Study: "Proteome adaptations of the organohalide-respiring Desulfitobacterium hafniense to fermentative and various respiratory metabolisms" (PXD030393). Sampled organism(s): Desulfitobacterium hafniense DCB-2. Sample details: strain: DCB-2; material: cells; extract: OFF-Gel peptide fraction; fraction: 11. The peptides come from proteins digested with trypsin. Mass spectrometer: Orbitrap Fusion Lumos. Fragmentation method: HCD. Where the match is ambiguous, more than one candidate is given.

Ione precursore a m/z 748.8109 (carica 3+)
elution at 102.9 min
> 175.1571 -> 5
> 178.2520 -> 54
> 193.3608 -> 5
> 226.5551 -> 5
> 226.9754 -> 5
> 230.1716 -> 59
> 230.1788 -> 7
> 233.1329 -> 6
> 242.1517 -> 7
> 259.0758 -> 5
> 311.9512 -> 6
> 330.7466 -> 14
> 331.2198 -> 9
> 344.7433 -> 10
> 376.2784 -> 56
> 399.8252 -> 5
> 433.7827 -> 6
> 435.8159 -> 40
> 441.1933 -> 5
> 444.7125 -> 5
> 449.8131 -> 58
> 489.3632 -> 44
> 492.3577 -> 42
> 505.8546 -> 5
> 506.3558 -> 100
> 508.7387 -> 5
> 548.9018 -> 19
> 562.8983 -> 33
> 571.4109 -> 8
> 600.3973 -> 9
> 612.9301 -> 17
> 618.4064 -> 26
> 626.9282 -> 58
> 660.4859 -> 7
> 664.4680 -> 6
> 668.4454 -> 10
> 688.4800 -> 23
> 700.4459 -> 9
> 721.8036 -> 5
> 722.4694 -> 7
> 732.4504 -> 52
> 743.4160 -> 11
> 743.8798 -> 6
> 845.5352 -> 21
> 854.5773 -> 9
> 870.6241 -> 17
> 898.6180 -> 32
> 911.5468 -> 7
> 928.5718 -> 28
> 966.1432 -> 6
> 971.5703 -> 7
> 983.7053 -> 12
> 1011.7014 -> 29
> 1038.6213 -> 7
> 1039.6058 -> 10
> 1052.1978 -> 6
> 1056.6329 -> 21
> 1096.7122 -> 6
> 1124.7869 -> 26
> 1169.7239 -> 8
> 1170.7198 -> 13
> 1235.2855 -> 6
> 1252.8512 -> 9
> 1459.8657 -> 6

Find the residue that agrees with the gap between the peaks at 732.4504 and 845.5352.
Gap 113.0848: leucine or isoleucine (L/I), residue mass 113.0841.

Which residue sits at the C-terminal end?
K (lysine).

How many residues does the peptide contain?
Number of residues: 13.

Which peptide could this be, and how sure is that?
(tmt)-TK(tmt)PLIIQM(ox)LNELK(tmt) [99%]

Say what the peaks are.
{"376.2784": "y1", "489.3632": "y2", "618.4064": "y3", "732.4504": "y4", "845.5352": "y5", "331.2198": "b1", "688.4800": "b2", "344.7433": "b2 2+", "898.6180": "b4", "449.8131": "b4 2+", "1011.7014": "b5", "506.3558": "b5 2+", "1124.7869": "b6", "562.8983": "b6 2+", "1252.8512": "b7", "626.9282": "b7 2+", "700.4459": "b8 2+", "600.3973": "y3-H2O", "928.5718": "y6-CH4SO", "1056.6329": "y7-CH4SO", "1169.7239": "y8-CH4SO", "660.4859": "a2", "870.6241": "a4", "983.7053": "a5", "242.1517": "internal-IQ", "230.1716": "whole tag"}

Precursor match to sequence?
The calculated value is m/z 748.8038, and the resulting error is +9.5 ppm.